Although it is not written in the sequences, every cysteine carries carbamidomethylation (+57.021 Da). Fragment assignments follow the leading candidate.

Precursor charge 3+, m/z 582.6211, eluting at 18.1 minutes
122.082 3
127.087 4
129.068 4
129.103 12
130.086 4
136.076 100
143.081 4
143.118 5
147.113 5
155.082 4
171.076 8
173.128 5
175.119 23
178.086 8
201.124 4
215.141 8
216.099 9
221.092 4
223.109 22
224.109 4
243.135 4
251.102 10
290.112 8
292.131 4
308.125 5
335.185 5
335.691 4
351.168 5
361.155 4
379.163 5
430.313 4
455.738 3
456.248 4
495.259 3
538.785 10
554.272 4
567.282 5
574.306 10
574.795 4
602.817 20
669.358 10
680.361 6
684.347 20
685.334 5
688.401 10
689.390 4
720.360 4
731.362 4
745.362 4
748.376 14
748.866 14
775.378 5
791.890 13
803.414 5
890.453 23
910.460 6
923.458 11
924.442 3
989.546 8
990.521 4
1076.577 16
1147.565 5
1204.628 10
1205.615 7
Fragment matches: 136.076 (immonium Y) | 175.119 (y1) | 890.453 (y7) | 223.109 (a2) | 684.347 (y12²⁺) | 602.817 (y11²⁺) | 1076.577 (y9) | 748.376 (y14²⁺) | 791.890 (y15²⁺) | 538.785 (y9²⁺) | 574.306 (y10²⁺) | 1204.628 (y11) | 251.102 (b2) | 688.401 (y5) | 216.099 (int(SGA)) | 290.112 (b3-H2O) | 215.141 (int(EL-CO)) | 351.168 (a4) | 308.125 (b3) | 803.414 (y6) | 379.163 (b4) | 361.155 (b4-H2O) | 221.092 (int(YG)) | 292.131 (int(GAY)) | 243.135 (int(EL)) | 430.313 (y3) | 335.691 (y5-H2O²⁺) | 129.068 (int(GA)) | 495.259 (y8²⁺)
Candidate peptides: {"YSGAYGASVSDEELK[Methyl]R": 0.85, "something unlisted": 0.15}
Modified residues: methylation on K15; Monoisotopic mass: 1744.8268 Da; Error: +8.4 ppm; Backbone bonds with an ion: 13 of 15; Protein match: MICOS complex subunit MIC19 (CHCHD3, Q9NX63); Position in protein: 49-64; Protein's organism: Homo sapiens; Observed mass: 1744.841 Da

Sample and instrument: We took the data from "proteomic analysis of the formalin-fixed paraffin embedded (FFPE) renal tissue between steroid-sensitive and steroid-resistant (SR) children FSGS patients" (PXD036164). Species sampled: Homo sapiens. Proteins were proteolysed with trypsin. Acquisition: HCD on Q Exactive HF.